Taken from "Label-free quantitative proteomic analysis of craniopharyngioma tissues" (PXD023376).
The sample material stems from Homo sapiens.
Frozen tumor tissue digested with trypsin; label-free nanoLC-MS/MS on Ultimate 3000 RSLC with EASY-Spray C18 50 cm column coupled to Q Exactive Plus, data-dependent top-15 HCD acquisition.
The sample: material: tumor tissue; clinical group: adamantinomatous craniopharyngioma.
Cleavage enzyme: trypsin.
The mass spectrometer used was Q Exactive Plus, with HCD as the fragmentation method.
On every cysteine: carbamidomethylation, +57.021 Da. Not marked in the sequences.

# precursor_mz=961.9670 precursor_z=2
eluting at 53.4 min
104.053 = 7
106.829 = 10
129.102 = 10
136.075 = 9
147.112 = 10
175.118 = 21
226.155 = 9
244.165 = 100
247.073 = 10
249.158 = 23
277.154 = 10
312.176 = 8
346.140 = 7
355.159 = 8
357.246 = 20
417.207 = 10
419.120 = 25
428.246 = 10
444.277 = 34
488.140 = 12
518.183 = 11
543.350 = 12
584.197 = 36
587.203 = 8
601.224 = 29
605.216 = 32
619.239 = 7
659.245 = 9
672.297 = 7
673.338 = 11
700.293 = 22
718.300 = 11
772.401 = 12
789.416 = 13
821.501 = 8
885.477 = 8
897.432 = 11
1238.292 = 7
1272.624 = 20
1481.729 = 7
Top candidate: IYTGSESDGQIVTM[Oxidation]IHR (confidence 0.90)
Calculated mass: 1921.9204 Da
Matched intensity: 22%
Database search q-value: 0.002
Protein's organism: Homo sapiens
Order not shown by the fragments: I1-Y2, T3-E6, S7-I11, T13-I15
Peak labels: {"175.118": "y1+", "312.176": "y2+", "673.338": "y5+", "772.401": "y6+", "1272.624": "y11+", "277.154": "b2+", "1481.729": "y14-CH4SO+", "417.207": "b4-H2O+", "249.158": "a2+", "104.053": "M immonium", "136.075": "Y immonium"}